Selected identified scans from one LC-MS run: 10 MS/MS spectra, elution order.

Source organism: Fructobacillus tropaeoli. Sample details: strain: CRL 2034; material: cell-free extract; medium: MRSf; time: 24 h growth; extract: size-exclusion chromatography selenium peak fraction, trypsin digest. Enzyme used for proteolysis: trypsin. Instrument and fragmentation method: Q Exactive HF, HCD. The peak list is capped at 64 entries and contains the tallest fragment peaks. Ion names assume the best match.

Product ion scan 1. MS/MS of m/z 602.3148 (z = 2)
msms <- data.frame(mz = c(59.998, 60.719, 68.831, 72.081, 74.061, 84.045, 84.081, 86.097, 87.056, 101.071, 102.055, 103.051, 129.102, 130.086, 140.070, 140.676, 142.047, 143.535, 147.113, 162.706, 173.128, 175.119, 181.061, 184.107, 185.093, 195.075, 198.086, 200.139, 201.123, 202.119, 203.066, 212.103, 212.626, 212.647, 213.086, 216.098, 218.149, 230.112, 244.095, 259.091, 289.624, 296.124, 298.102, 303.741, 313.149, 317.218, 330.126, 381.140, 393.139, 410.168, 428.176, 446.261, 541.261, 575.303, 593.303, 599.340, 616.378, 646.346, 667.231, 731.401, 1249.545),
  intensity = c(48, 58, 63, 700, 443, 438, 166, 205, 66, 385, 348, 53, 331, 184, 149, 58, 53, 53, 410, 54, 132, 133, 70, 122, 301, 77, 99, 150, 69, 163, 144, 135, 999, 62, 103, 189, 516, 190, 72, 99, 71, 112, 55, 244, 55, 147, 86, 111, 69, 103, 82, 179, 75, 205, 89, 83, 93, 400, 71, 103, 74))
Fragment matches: 72.081: Imm-V, 74.061: Imm-T, 84.045: Imm-E-H2O, 84.081: Imm-K-NH3, 86.097: Imm-L/I, 87.056: Imm-N, 101.071: a1, 102.055: Imm-E, 129.102: y1-H2O, 130.086: y1-NH3, 147.113: y1, 198.086: internal-TN-H2O, 200.139: y2-H2O, 201.123: y2-NH3, 202.119: a2, 212.103: b2-H2O, 213.086: b2-NH3, 216.098: internal-TN, 218.149: y2, 230.112: b2, 259.091: internal-EE, 313.149: b3-H2O, 317.218: y3, 428.176: b4-NH3, 446.261: y4, 541.261: b5-NH3, 575.303: y5, 593.303: parent-H2O++, 646.346: y6
Rank 1: QTTNLAEEVAK (very high, 99%)
Calculated mass: 1202.6143 Da | Intensity explained: 62% | Observed mass: 1202.615 Da | Stretches of unproven order: Q1-T2, T3-L5

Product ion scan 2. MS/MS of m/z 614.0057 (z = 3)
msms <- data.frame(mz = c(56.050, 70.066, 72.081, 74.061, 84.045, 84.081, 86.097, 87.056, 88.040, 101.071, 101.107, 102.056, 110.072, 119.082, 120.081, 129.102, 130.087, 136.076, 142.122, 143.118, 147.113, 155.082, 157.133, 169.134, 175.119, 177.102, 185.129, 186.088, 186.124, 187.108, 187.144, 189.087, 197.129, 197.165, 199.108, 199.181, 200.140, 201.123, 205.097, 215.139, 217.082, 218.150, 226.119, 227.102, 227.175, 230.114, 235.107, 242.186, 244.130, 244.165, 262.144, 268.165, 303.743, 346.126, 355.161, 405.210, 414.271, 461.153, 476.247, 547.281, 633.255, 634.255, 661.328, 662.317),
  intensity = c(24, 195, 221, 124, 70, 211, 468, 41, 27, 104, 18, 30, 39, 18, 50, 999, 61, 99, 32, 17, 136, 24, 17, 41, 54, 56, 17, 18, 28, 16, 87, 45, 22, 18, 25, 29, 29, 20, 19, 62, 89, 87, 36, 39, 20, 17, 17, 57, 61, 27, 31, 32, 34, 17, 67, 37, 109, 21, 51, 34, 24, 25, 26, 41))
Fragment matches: 70.066: Imm-P, 72.081: Imm-V, 74.061: y1++, 84.045: Imm-E-H2O, 84.081: Imm-K-NH3, 86.097: Imm-L/I, 88.040: Imm-D, 101.107: Imm-K, 102.056: Imm-E, 129.102: y1-H2O, 130.087: y1-NH3, 147.113: y1, 200.140: y2-H2O, 201.123: y2-NH3, 218.150: y2, 242.186: b2, 268.165: internal-PGL, 346.126: internal-SEE, 414.271: y4, 461.153: internal-SEED
Rank 1: IKSEEDKPGLSLEPVAK (high, 90%)
Calculated mass: 1838.9989 Da | Intensity explained: 64% | Observed mass: 1838.995 Da | Stretches of unproven order: I1-K2, S3-E13, P14-V15
Further peaks fit a co-eluting peptide: LTPEQYDVTQNAATER (3+), giving 175.119: y1, 215.139: b2, 405.210: y3, 476.247: y4, 547.281: y5, 661.328: y6

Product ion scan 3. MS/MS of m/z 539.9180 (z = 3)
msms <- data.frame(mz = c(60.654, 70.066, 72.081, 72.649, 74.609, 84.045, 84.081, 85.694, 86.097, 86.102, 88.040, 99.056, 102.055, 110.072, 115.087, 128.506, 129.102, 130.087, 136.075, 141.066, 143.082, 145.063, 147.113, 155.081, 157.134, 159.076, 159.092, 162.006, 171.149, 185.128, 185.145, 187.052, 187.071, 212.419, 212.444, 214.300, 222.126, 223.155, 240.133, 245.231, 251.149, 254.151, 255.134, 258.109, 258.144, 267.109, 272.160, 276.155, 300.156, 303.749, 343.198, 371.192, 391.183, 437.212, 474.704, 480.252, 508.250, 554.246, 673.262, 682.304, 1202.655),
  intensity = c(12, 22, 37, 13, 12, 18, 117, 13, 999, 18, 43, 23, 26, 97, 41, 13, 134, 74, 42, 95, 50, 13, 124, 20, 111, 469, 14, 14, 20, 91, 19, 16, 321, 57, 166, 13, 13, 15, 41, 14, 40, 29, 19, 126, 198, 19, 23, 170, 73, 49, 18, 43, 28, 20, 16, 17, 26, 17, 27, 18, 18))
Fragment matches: 84.045: Imm-E-H2O, 84.081: Imm-K-NH3, 86.097: Imm-L/I, 88.040: a1, 102.055: Imm-E, 110.072: Imm-H, 115.087: internal-AA-CO, 129.102: y1-H2O, 130.087: y1-NH3, 136.075: Imm-Y, 143.082: internal-AA, 147.113: y1, 157.134: internal-AL-CO, 159.076: a2, 185.128: internal-AL, 187.071: b2, 223.155: internal-LH-CO, 251.149: internal-LH, 258.109: internal-EQ, 258.144: y2-H2O, 267.109: internal-HE, 272.160: a3, 276.155: y2, 300.156: b3, 343.198: a4, 371.192: b4, 391.183: y3, 437.212: internal-ADLH, 474.704: y7++, 508.250: internal-LHEQ, 554.246: y4, 682.304: y5
Rank 1: DALAADLHEQYDEK (very high, 99%)
Calculated mass: 1616.7318 Da | Intensity explained: 81% | Observed mass: 1616.732 Da | Stretches of unproven order: D1-A2, A5-L7, H8-E9

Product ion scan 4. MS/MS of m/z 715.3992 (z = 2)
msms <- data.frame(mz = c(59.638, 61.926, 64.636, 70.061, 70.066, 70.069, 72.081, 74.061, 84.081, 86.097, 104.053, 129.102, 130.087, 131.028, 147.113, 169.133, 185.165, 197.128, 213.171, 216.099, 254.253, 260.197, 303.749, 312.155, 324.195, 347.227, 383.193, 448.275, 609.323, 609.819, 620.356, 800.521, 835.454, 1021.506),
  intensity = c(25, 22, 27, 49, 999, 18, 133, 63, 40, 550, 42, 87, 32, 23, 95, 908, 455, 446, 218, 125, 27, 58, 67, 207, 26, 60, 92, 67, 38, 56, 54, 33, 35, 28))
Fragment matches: 70.066: Imm-P, 72.081: Imm-V, 74.061: Imm-T, 84.081: Imm-K-NH3, 86.097: Imm-L/I, 129.102: y1-H2O, 130.087: y1-NH3, 147.113: y1, 169.133: internal-VP-CO, 185.165: a2, 197.128: internal-VP, 216.099: internal-SQ, 260.197: y2, 312.155: internal-PVD, 347.227: y3, 383.193: internal-PVDA, 448.275: y4, 609.323: y12++, 609.819: y12++ isotope, 620.356: y6, 835.454: y8, 1021.506: y10
Rank 1: IVPVDASQTATSLK (very high, 99%)
Calculated mass: 1428.7824 Da | Intensity explained: 89% | Observed mass: 1428.784 Da | Stretches of unproven order: I1-V2, P3-V4, D5-A6, S7-Q8, T9-A10

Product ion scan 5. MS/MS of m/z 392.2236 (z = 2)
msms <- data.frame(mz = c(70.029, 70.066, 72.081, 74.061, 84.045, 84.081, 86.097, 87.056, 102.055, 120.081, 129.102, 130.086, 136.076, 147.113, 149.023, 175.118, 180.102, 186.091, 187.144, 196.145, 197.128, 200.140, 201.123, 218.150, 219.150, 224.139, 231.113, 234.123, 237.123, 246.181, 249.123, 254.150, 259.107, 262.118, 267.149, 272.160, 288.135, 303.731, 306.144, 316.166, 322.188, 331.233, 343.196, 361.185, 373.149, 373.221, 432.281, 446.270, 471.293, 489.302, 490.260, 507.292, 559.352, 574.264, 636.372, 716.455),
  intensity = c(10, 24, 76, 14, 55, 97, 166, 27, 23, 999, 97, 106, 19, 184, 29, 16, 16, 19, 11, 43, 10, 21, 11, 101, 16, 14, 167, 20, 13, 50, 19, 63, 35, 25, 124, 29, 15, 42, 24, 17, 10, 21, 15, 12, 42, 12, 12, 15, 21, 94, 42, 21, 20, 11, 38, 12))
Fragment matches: 74.061: Imm-T, 84.081: Imm-K-NH3, 86.097: Imm-L/I, 120.081: Imm-F, 129.102: y1-H2O, 130.086: y1-NH3, 147.113: y1, 200.140: y2-H2O, 201.123: y2-NH3, 218.150: y2, 219.150: y2 isotope, 254.150: internal-GTI-H2O, 267.149: a2, 272.160: internal-GTI, 288.135: internal-FGT-H2O, 306.144: internal-FGT, 331.233: y3, 343.196: internal-GTIA, 432.281: y4, 471.293: y5-H2O, 489.302: y5, 636.372: y6
Rank 1: FFGTIAK (very high, 99%)
Calculated mass: 782.4327 Da | Intensity explained: 70% | Observed mass: 782.433 Da | Stretches of unproven order: none

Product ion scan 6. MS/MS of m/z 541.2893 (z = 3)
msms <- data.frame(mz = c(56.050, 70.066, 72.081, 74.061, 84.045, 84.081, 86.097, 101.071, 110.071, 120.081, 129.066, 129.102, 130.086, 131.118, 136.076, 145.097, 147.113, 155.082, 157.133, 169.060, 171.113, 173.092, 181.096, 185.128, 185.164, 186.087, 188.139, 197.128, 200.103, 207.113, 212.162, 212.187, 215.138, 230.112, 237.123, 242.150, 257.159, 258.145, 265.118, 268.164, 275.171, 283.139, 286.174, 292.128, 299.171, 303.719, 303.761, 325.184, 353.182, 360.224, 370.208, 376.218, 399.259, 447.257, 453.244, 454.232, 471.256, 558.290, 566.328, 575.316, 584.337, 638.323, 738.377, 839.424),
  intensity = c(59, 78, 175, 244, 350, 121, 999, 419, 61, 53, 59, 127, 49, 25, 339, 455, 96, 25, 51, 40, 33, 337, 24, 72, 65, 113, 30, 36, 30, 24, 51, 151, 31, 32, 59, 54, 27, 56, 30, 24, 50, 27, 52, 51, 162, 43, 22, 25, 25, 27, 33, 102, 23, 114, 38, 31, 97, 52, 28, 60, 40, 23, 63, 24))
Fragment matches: 74.061: y1++, 84.045: Imm-Q-NH3, 84.081: Imm-K-NH3, 86.097: Imm-L/I, 101.071: Imm-Q, 129.102: y1-H2O, 130.086: y1-NH3, 136.076: Imm-Y, 145.097: a2, 147.113: y1, 155.082: b2-H2O, 157.133: internal-AL-CO, 171.113: internal-LG, 173.092: b2, 185.128: internal-AL, 186.087: internal-GQ, 200.103: internal-QA, 230.112: internal-TQ, 237.123: internal-TY-CO, 242.150: internal-QL, 257.159: y2-H2O, 258.145: y2-NH3, 265.118: internal-TY, 268.164: b3-H2O, 275.171: y2, 286.174: b3, 292.128: internal-YQ, 299.171: internal-LGQ, 325.184: b4-H2O, 370.208: internal-QLQ, 376.218: y3, 447.257: y4, 453.244: b5-H2O, 454.232: b5-NH3, 471.256: b5, 558.290: y5-NH3, 566.328: b6-H2O, 575.316: y5, 584.337: b6, 738.377: y6, 839.424: y7
Rank 1: TALGQLQATYQATQK (very high, 99%)
Calculated mass: 1620.8471 Da | Intensity explained: 82% | Observed mass: 1620.846 Da | Stretches of unproven order: T1-A2, G4-Q5, Q7-A8

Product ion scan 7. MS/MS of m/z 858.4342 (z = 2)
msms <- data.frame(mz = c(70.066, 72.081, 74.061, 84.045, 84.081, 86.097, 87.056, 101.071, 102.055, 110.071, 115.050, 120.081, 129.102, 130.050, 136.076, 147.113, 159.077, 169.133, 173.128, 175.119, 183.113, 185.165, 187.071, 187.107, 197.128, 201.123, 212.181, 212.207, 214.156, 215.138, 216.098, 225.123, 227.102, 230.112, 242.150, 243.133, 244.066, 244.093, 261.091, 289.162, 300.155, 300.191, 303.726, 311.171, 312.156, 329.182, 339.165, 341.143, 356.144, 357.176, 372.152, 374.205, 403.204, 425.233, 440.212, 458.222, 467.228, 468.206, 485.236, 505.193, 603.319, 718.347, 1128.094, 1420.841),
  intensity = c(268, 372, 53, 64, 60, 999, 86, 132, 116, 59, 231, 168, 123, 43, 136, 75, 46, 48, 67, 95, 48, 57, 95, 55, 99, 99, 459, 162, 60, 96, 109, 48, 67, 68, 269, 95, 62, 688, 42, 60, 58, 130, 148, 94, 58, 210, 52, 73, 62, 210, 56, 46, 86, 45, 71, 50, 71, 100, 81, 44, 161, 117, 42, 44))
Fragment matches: 74.061: Imm-T, 84.045: Imm-E-H2O, 86.097: Imm-L/I, 87.056: a2, 101.071: Imm-Q, 102.055: Imm-E, 115.050: b2, 175.119: y1, 216.098: a3, 244.093: b3, 289.162: y2, 300.155: internal-GEI, 329.182: a4, 339.165: b4-H2O, 357.176: b4, 403.204: y3, 458.222: internal-QLTD, 467.228: b5-H2O, 468.206: b5-NH3, 485.236: b5, 603.319: y5, 718.347: y6
Rank 1: GGEIQLTDAIDSLNNR (very high, 99%)
Calculated mass: 1714.8486 Da | Intensity explained: 47% | Observed mass: 1714.854 Da | Stretches of unproven order: L6-I10, S12-L13

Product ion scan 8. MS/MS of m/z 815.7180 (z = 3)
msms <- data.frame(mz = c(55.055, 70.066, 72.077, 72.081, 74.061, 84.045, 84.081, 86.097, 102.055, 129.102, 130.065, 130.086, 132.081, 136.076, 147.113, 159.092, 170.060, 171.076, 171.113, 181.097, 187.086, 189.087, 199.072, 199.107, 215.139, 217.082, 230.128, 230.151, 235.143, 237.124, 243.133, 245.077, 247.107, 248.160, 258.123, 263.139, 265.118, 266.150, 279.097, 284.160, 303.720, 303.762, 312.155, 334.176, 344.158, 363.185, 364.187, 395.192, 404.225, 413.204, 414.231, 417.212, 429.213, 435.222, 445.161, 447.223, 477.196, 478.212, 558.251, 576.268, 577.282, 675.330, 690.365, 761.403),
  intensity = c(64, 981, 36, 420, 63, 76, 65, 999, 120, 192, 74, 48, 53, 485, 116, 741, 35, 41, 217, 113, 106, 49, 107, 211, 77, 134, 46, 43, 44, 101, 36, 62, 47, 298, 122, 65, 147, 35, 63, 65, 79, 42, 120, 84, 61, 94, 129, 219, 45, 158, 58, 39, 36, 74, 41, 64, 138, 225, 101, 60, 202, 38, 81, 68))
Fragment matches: 70.066: Imm-P, 72.081: Imm-V, 74.061: y1++, 84.045: Imm-E-H2O, 84.081: Imm-K-NH3, 86.097: Imm-L/I, 102.055: a1, 129.102: y1-H2O, 130.086: y1-NH3, 136.076: Imm-Y, 147.113: y1, 159.092: Imm-W, 171.113: internal-VA, 181.097: internal-PT-H2O, 189.087: a2, 199.072: b2-H2O, 199.107: internal-PT, 215.139: internal-IT, 217.082: b2, 230.128: internal-AW-CO, 230.151: y2-H2O, 235.143: internal-YV-CO, 237.124: internal-TY-CO, 245.077: internal-DE, 247.107: internal-TY-H2O, 248.160: y2, 258.123: internal-AW, 263.139: internal-YV, 265.118: internal-TY, 279.097: internal-YD, 312.155: b3-H2O, 334.176: internal-YVA, 363.185: y3, 364.187: internal-TYV, 413.204: b4-H2O, 435.222: internal-TYVA, 477.196: internal-PTYD, 478.212: y4, 576.268: b5-H2O, 577.282: y5, 675.330: b6-H2O, 690.365: y6, 761.403: y7
Rank 1: ESITYVAWPTYDEEALVDDTK (high, 90%)
Calculated mass: 2444.1271 Da | Intensity explained: 85% | Observed mass: 2444.132 Da | Stretches of unproven order: E1-S2, I3-E14

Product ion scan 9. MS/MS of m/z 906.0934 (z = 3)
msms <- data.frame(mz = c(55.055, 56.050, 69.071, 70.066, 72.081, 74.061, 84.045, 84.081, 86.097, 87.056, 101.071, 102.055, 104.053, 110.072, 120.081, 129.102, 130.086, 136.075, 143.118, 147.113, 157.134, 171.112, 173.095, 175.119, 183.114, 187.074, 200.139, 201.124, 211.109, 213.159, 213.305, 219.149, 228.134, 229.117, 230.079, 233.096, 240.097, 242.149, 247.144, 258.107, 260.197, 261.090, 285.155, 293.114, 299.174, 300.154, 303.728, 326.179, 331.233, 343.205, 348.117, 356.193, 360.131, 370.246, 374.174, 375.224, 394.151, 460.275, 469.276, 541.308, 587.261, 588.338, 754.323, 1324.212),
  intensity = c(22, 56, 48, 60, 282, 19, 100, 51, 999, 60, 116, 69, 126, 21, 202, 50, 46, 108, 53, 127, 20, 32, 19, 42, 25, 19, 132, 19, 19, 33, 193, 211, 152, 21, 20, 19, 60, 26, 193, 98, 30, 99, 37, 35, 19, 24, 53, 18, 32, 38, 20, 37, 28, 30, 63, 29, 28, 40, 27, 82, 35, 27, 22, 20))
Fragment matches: 72.081: Imm-V, 74.061: y1++, 84.045: Imm-E-H2O, 84.081: Imm-K-NH3, 86.097: Imm-L/I, 87.056: Imm-N, 101.071: Imm-Q, 102.055: Imm-E, 104.053: Imm-M, 120.081: Imm-F, 129.102: y1-H2O, 130.086: y1-NH3, 136.075: Imm-Y, 147.113: y1, 183.114: internal-IS-H2O, 200.139: internal-IN-CO, 201.124: internal-IS, 219.149: a2, 228.134: internal-IN, 230.079: internal-DN, 240.097: internal-EQ-H2O, 242.149: internal-QI, 247.144: b2, 258.107: internal-EQ, 260.197: y2, 293.114: internal-YE, 331.233: y3, 356.193: internal-QIN, 460.275: y4, 469.276: internal-QINI, 588.338: y5
Rank 1: VFMDTETYEQINISDDNLQEALK (high, 90%)
Calculated mass: 2715.2585 Da | Intensity explained: 73% | Observed mass: 2715.258 Da | Stretches of unproven order: V1-F2, M3-L18

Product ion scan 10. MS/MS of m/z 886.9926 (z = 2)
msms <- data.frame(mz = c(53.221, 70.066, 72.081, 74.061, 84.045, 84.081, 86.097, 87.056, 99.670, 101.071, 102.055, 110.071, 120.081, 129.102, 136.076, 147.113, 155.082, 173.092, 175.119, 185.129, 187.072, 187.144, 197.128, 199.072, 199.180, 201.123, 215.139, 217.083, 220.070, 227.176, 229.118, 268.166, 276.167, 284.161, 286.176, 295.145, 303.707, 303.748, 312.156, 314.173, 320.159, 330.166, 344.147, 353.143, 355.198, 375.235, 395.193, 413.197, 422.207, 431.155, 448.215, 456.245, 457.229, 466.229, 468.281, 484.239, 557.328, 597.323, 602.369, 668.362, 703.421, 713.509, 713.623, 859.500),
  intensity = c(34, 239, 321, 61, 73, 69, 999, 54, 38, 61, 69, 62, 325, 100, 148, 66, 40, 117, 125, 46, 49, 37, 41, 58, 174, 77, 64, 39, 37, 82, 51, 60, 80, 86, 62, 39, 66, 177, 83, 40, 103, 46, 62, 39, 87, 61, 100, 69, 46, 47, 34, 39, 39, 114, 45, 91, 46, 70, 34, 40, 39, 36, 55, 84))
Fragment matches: 72.081: Imm-V, 74.061: Imm-T, 84.045: Imm-E-H2O, 86.097: Imm-L/I, 87.056: Imm-N, 102.055: a1, 175.119: y1, 199.072: b2-H2O, 217.083: b2, 268.166: internal-LTA-H2O, 286.176: internal-LTA, 312.156: b3-H2O, 314.173: internal-LAE, 330.166: b3, 375.235: y3, 484.239: b5-H2O, 597.323: b6-H2O, 668.362: b7-H2O, 859.500: y8
Rank 1: ESLTALAEVGVTNLSLR (high, 90%)
Calculated mass: 1771.9680 Da | Intensity explained: 41% | Observed mass: 1771.971 Da | Stretches of unproven order: E1-S2, T4-V9, G10-L14, S15-L16